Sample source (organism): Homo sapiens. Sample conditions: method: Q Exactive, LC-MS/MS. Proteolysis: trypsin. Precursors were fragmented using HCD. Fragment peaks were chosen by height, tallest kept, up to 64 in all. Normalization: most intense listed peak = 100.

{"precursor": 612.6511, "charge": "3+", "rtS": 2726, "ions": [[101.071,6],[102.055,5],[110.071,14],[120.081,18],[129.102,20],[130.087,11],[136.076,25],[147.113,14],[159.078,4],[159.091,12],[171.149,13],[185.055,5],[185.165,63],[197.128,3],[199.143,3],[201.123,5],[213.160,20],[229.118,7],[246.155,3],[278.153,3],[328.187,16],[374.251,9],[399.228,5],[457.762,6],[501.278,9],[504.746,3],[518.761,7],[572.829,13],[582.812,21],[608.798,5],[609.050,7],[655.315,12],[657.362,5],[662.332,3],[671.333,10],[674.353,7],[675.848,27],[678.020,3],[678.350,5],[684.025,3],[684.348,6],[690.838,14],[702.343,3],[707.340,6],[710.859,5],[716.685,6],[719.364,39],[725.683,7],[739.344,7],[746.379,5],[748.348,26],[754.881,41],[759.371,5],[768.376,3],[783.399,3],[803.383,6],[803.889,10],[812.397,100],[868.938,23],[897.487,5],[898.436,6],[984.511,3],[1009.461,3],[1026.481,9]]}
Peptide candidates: {"VLDASWYSPGTREARK": "99%"}
Modifications: none | Molecular formula: C81H126N24O25 | Calculated monoisotopic mass: 1834.9326 Da | Explained intensity: 66% | Protein's organism: Homo sapiens | Observed mass: 1834.931 Da | Residues the ladder does not order: P9-E13, A14-R15
Explained peaks: 102.055 (immonium E), 129.102 (y(1)-H2O+), 130.087 (y(1)-NH3+), 136.076 (immonium Y), 147.113 (y(1)+), 159.078 (int AS), 159.091 (immonium W), 185.165 (a(2)+), 201.123 (int LD-CO), 213.160 (b(2)+), 229.118 (int LD), 328.187 (b(3)+), 374.251 (y(3)+), 399.228 (b(4)+), 457.762 (y(8)++), 501.278 (y(9)++), 582.812 (y(10)++), 675.848 (y(11)++), 719.364 (y(12)++), 754.881 (y(13)++), 803.383 (y(14)-H2O++), 803.889 (y(14)-NH3++), 812.397 (y(14)++), 868.938 (y(15)++), 897.487 (y(8)-NH3+)